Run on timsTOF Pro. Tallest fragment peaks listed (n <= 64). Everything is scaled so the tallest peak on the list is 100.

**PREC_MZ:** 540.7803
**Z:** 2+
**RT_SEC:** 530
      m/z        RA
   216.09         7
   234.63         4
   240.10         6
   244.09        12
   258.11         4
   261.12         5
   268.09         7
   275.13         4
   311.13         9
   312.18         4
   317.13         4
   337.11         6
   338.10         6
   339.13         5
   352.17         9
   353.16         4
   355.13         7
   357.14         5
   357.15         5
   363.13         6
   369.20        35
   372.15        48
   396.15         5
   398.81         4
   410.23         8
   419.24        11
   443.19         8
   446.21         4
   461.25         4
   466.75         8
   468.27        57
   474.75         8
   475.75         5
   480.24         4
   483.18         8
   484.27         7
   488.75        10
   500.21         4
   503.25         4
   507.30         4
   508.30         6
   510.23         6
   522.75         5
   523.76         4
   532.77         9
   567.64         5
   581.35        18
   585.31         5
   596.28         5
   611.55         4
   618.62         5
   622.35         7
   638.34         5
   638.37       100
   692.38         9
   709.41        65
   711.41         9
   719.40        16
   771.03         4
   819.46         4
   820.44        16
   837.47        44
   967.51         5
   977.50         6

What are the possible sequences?
NEQAGIVGHR (0.99)

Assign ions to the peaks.
y2 at 312.18; y3 at 369.20; y4 at 468.27; y5 at 581.35; y6 at 638.37; y7 at 709.41; y8 at 837.47; y8 2+ at 419.24; b2 at 244.09; b3 at 372.15; b4 at 443.19; b5 at 500.21; y3-NH3 at 352.17; y7-NH3 at 692.38; y8-NH3 at 820.44; y9-H2O 2+ at 474.75; b3-NH3 at 355.13; b5-NH3 at 483.18; EQ-H2O internal at 240.10; EQ internal at 258.11

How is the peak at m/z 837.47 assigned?
For m/z 837.47, the assignment is y8: the last 8 residues (QAGIVGHR), charge 1+.